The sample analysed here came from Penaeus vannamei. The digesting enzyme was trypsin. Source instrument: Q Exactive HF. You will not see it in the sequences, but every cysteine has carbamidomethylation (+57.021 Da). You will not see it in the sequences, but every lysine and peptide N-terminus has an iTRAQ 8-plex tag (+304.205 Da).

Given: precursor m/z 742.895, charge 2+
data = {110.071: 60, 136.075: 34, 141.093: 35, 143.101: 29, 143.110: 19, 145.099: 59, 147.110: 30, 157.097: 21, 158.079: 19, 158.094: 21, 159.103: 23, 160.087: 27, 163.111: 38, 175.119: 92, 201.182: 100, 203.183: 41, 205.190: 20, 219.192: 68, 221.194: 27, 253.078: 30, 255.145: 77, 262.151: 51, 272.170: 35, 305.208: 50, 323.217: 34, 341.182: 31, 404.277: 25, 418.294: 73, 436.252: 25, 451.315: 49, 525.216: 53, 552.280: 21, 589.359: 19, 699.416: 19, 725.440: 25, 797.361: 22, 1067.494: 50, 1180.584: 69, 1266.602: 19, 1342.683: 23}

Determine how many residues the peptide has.
Number of residues: 11.

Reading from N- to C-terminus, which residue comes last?
Arginine, symbol R.

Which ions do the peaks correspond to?
175.12 = y1 | 262.15 = y2 | 797.36 = y7 | 1067.49 = y10 | 418.29 = b1 | 589.36 = b3 | 158.09 = y1-NH3

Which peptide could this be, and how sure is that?
LGNVGFAMESR
Chance of being right: 99%

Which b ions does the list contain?
b1 and b3.

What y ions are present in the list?
y1, y2, y7 and y10.

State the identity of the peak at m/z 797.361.
m/z 797.361 is identified as y7, representing the last 7 residues (GFAMESR), charge 1+.